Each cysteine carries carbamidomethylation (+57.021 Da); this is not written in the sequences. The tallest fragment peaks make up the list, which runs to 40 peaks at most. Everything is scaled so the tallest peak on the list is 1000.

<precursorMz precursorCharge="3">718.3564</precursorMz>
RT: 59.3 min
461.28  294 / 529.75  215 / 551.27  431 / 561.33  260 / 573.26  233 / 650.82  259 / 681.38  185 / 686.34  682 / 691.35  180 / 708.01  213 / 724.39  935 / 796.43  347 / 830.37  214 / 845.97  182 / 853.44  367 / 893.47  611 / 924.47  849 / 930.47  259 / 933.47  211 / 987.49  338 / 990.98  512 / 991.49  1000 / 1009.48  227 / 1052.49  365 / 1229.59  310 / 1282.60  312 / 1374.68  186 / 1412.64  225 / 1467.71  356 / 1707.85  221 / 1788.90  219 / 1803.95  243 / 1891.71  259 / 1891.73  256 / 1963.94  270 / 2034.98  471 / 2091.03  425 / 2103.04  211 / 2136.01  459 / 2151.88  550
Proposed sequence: TADERLPFGNQAEYTLEAK
Assignment confidence: 0.99
Also possible: n/a
PTMs: none | Elemental formula: C94H145N25O33 | Calculated mass: 2152.0437 Da | Neutral mass: 2152.047 Da | Order not shown by the fragments: T1-A2, E4-R5, P7-F8, T15-K19
Labelled peaks: {"561.33": "y5", "724.39": "y6", "853.44": "y7", "924.47": "y8", "1467.71": "y13", "933.47": "y16^2", "990.98": "y17^2", "573.26": "b5", "686.34": "b6", "930.47": "b8", "987.49": "b9", "551.27": "b10^2", "1229.59": "b11", "650.82": "b12^2", "1963.94": "y17-NH3", "2034.98": "y18-NH3", "1282.60": "b12-H2O", "1412.64": "b13-NH3", "991.49": "y17^2 isotope"}

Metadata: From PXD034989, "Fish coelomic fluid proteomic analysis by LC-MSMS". Digestion was done with trypsin. The data come from timsTOF Pro.